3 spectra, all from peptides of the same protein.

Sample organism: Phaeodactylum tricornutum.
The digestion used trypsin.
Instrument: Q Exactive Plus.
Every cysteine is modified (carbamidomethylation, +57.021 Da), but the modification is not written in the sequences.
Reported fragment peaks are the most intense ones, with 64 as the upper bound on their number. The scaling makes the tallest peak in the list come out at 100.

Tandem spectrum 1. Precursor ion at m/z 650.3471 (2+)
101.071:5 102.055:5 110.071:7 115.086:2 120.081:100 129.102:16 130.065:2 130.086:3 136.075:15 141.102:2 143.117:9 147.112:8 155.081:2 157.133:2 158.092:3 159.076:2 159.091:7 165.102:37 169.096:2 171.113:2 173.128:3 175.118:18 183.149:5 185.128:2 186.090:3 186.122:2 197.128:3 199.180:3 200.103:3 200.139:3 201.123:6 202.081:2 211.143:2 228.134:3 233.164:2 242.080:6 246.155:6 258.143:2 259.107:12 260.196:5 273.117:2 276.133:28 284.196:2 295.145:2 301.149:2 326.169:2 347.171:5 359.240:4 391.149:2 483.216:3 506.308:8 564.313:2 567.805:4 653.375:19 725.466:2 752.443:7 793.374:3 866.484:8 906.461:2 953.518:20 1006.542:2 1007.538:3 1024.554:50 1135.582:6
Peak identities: [(175.118, "y1 +R"), (246.155, "y2 +A"), (359.240, "y3 +I"), (506.308, "y4 +F"), (653.375, "y5 +F"), (752.443, "y6 +V"), (866.484, "y7 +N"), (953.518, "y8 +S"), (1024.554, "y9 +A"), (276.133, "b2 +FQ"), (347.171, "b3 +A"), (158.092, "y1-NH3"), (1006.542, "y9-H2O"), (1135.582, "y10-NH3"), (567.805, "y10-H2O++"), (259.107, "b2-NH3"), (157.133, "int(IA-CO)"), (159.076, "int(AS)"), (185.128, "int(IA)"), (200.103, "int(QA)"), (202.081, "int(SN)"), (273.117, "int(ASN)"), (295.145, "int(FF)"), (301.149, "int(SNV)"), (101.071, "Q immonium"), (120.081, "F immonium")]
Likeliest peptide: FQASNVFFIAR
Conf.: very high
Other candidates: none close

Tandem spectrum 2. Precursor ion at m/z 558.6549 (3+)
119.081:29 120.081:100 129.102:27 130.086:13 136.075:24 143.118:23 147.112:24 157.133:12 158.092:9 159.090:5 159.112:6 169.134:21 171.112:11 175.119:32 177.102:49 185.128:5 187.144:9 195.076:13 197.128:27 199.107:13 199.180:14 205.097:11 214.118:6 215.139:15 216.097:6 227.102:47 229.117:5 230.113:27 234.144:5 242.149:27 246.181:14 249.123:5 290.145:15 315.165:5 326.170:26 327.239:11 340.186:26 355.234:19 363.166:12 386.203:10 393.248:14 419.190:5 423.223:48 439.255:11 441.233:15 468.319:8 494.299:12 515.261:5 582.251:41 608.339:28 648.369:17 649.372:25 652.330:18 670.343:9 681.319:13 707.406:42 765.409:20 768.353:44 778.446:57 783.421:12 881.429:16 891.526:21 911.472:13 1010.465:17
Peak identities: [(147.112, "y1 +K"), (246.181, "y2 +V"), (393.248, "y3 +F"), (197.128, "y3++"), (494.299, "y4 +T"), (608.339, "y5 +N"), (707.406, "y6 +V"), (778.446, "y7 +A"), (891.526, "y8 +L"), (230.113, "b2 +TQ"), (670.343, "b6"), (783.421, "b7 +L"), (129.102, "y1-H2O"), (130.086, "y1-NH3"), (652.330, "b6-H2O"), (765.409, "b7-H2O"), (315.165, "int(VNT)"), (340.186, "int(PEL)"), (363.166, "int(NTF)"), (386.203, "int(AVNT)"), (441.233, "int(PELT)"), (120.081, "F immonium")]
Likeliest peptide: TQPELTLLAVNTFVK
Conf.: very high
Other candidates: none close

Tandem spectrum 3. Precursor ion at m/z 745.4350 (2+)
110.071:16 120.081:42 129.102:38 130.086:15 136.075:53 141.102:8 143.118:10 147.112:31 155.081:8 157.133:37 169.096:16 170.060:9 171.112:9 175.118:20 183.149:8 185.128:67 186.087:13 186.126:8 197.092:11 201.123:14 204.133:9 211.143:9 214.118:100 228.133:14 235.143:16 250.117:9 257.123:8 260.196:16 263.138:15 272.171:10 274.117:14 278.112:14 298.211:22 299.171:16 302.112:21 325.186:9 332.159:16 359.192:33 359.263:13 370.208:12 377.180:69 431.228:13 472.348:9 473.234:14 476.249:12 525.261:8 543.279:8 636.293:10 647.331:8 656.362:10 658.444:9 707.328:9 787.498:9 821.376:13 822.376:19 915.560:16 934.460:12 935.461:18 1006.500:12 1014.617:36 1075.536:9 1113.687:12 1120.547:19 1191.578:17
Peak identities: [(147.112, "y1 +K"), (260.196, "y2 +I"), (359.263, "y3 +V"), (472.348, "y4 +I"), (658.444, "y6 +SV"), (787.498, "y7 +E"), (1014.617, "y9 +VQ"), (1113.687, "y10 +V"), (214.118, "b2 +VN"), (377.180, "b3 +Y"), (476.249, "b4 +V"), (129.102, "y1-H2O"), (130.086, "y1-NH3"), (197.092, "b2-NH3"), (186.126, "a2"), (136.075, "Y immonium")]
Likeliest peptide: VNYVVQESVIVIK
Conf.: very high
Other candidates: none close

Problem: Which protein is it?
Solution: Beta-adaptin appendage C-terminal subdomain domain-containing protein (PtAP1/2beta, B7S4C6).

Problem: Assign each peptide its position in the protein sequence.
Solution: TQPELTLLAVNTFVK (84-98), VNYVVQESVIVIK (408-420), FQASNVFFIAR (818-828).

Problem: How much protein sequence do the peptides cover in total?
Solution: The sequence coverage is 39 of 890 residues, equal to 4%.